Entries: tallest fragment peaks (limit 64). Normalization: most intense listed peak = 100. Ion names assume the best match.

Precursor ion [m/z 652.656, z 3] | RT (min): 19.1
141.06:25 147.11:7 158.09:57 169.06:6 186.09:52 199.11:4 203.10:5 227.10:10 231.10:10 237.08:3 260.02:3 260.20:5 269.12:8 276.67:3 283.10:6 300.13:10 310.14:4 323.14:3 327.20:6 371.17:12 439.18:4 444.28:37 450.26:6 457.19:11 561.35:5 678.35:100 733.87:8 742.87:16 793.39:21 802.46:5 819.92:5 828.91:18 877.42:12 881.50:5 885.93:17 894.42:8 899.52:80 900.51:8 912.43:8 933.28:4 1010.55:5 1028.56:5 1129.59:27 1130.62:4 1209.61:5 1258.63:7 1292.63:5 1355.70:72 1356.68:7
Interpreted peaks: 147.11 y1; 158.09 a2; 169.06 b2-NH3; 186.09 b2; 199.11 int PT; 203.10 int TE-CO; 227.10 int EP; 231.10 int TE; 260.20 y2; 283.10 b3-NH3; 300.13 b3; 371.17 b4; 444.28 y4; 450.26 y8++; 457.19 int TEPE; 678.35 y12++; 733.87 y13-H2O++; 742.87 y13++; 793.39 y14++; 802.46 y7; 819.92 y15-H2O++; 828.91 y15++; 877.42 y16-NH3++; 881.50 y8-H2O; 885.93 y16++; 899.52 y8; 912.43 y17-H2O++; 1010.55 y9-H2O; 1028.56 y9; 1129.59 y10; 1258.63 y11; 1355.70 y12
Match: NANATEPETEPTKEPSLK
Certainty: secure
PTMs: none
Formula: C82H134N22O33
Calculated mass: 1954.9484 Da
Share of listed intensity explained: 86%
Taxon: Sordaria macrospora
Observed mass: 1954.946 Da
Order not shown by the fragments: N1-A2, T12-E14, P15-S16

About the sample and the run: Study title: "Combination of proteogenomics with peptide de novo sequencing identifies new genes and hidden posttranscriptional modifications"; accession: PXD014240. The sample under study is from Sordaria macrospora. The sample: strain: R19027 (wild type); genotype: wild type; genome: PRJNA391581; material: mycelium; time: 7 days; medium: BMM liquid medium; method: trypsin digestion, pH 8. Proteins were digested with trypsin.